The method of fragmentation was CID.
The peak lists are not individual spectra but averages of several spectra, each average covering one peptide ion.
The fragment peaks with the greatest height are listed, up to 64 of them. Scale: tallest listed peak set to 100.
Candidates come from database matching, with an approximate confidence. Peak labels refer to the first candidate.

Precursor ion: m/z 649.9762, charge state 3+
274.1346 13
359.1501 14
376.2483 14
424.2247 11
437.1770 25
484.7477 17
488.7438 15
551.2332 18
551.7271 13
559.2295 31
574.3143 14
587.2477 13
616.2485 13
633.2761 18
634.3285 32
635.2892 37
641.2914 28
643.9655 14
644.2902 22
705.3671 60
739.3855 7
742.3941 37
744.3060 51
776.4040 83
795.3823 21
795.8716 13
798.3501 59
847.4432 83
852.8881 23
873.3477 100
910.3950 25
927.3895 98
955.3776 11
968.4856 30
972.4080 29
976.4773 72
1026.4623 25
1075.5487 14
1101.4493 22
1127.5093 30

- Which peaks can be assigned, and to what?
  376.2483 [y3 +TKK], 634.3285 [y5 +EE], 705.3671 [y6 +A], 776.4040 [y7 +A], 847.4432 [y8 +A], 424.2247 [y8^2], 976.4773 [y9 +E], 488.7438 [y9^2], 1075.5487 [y10 +V], 795.3823 [y15^2], 852.8881 [y16^2 +N[+0.9840]], 910.3950 [y17^2 +D], 359.1501 [b3 +KDN[+0.9840]], 559.2295 [b5 +AE], 616.2485 [b6 +G], 744.3060 [b7 +Q], 873.3477 [b8 +E], 437.1770 [b8^2], 972.4080 [b9 +V], 1101.4493 [b10 +E], 551.2332 [b10^2], 955.3776 [b9-NH3], 643.9655 [p-H2O^3], 644.2902 [p-NH3^3], 551.7271 [b10^2 isotope], 795.8716 [y15^2 isotope]

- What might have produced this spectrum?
  KDN[+0.9840]AEGQEVEAAAEETKK
Posterior probability: 99%
Also possible: -

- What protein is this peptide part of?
  Small ribosomal subunit protein eS8 (RPS8, Q08069), residues 133 to 150.

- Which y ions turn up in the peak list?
  y3, y5, y6, y7, y8, y9, y10, y15, y16 and y17.

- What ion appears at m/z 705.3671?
  The peak at m/z 705.3671 is the ion y6, which here means the last 6 residues (AEETKK), charge 1+.